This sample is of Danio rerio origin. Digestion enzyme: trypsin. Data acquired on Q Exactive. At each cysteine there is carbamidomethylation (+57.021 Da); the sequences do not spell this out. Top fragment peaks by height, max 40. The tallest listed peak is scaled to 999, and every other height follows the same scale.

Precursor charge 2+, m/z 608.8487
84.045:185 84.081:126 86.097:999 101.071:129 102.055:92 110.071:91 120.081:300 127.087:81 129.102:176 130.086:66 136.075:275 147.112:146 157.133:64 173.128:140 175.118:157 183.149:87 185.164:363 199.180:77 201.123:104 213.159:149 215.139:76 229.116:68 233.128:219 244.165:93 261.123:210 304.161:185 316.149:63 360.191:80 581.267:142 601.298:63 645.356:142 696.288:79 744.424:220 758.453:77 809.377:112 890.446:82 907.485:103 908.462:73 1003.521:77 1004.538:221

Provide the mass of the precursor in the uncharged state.
Evaluating 2 × (m/z − 1.00728) gives 1215.683 Da.

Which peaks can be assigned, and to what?
mz,ion
84.045,imm. E-18
86.097,imm. L/I
102.055,imm. E
136.075,imm. Y
175.118,y1
185.164,a2
201.123,internal-LD-28
213.159,b2
229.116,internal-LD
233.128,internal-PY-28
261.123,internal-PY
304.161,y2
360.191,internal-VPY
645.356,y5
744.424,y6
907.485,y7
1004.538,y8

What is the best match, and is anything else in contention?
LVPYVLLDER (99%)